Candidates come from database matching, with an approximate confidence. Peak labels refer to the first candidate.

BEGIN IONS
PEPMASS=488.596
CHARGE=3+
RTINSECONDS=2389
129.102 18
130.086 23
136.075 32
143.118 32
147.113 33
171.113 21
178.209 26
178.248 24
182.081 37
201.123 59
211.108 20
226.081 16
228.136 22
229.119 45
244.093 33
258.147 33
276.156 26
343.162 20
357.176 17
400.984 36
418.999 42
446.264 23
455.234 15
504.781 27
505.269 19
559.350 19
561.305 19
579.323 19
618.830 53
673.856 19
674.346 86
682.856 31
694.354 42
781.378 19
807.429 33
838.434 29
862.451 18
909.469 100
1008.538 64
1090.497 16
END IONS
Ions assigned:
y1	147.113
y2	276.156
y4	446.264
y5	559.350
y7	838.434
y8	909.469
y8^2	455.234
y9	1008.538
y10^2	561.305
y11^2	618.830
y12^2	682.856
b2	228.136
b3	343.162
y1-18	129.102
y1-17	130.086
y2-18	258.147
y12-18^2	673.856
y12-17^2	674.346
b2-17	211.108
VA-28 internal	143.118
VA internal	171.113
DI-28 internal	201.123
DI internal	229.119
QD internal	244.093
QDI internal	357.176
Best candidate: VQDIVAEQLGIEK with a sodium ion in place of a proton (+21.982 Da) (unlocalised) (0.90)
Precursor neutral mass: 1462.766 Da

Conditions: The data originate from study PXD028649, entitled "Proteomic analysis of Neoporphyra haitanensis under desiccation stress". The analysed material came from Pyropia haitanensis. The study asks how the intertidal red alga Neoporphyra haitanensis responds at the protein level to desiccation and rehydration cycling. Thalli were air-dried to set relative water contents and then rehydrated. These runs compare fully hydrated thalli with thalli dried to 5% relative water content, using label-free proteomics. Enzymatic digestion was performed using trypsin. For these measurements the instrument was Orbitrap Fusion Lumos and fragmentation was done by HCD.